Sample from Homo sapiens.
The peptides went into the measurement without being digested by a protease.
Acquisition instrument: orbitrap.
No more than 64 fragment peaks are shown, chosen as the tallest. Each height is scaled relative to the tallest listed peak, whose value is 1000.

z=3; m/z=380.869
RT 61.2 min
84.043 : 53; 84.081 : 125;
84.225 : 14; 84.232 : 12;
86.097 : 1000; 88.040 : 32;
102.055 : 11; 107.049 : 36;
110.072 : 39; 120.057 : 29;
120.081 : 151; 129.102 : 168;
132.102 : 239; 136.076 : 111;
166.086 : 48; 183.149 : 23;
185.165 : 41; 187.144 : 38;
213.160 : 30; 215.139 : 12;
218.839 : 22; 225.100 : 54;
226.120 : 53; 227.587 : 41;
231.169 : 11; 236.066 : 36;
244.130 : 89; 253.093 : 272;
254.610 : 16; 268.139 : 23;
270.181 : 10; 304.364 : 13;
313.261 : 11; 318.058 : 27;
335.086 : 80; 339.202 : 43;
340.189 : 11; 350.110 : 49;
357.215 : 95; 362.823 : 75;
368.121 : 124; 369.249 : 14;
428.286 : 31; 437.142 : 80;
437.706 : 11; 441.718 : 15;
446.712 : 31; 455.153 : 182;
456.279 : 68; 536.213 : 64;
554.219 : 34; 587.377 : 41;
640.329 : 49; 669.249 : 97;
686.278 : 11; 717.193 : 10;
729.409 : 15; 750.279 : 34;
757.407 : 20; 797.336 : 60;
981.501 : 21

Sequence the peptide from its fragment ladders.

With a charge of 3+, the precursor at m/z 380.869 amounts to 1139.585 Da as a neutral molecule.

y ions in order from the C-terminus, measured from water plus a proton (19.018):
y1 132.102: +113.084 = L/I
y2 231.169: +99.067 = V
y 587.377: +356.208 = a stretch that the mass alone does not identify
The gap from the last y ion to the whole peptide (MH+) is 553.22, which corresponds to a stretch that the mass alone does not identify

b series (read from the N-terminus; start 1.007, a proton):
b2 253.093: +252.086 = a gap that may be D + H (this step gives no order)
b3 368.121: +115.028 = D
b4 455.153: +87.032 = S
b5 554.219: +99.066 = V
b6 669.249: +115.030 = D
b7 797.336: +128.087 = K
The last b ion falls 325.25 short of MH+ minus water, which corresponds to a stretch that the mass alone does not identify

Across the two ladders, b 797.336 to the complement of y 231.169: 113.09 = L/I

Partial sequence: (252.086 Da)DSVDKLVL. I and L are not distinguished.

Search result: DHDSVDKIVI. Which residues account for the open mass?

Gap 252.086 -> DH (252.086)
Whole peptide: calculated 1139.582 Da, measured 1139.585.

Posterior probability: 0.99
Assignments: {"y1": 132.10, "y2": 231.17, "y5": 587.38, "b2": 253.09, "b3": 368.12, "b4": 455.15, "b5": 554.22, "b6": 669.25, "b7": 797.34, "y2-18": 213.16, "b3-18": 350.11, "b4-18": 437.14, "b5-18": 536.21, "b8-18^2": 446.71, "a1": 88.04, "a2": 225.10, "internal DK": 244.13, "internal DKI": 357.22, "internal VDKI": 456.28, "immonium K-17": 84.08, "immonium L/I": 86.10, "immonium H": 110.07}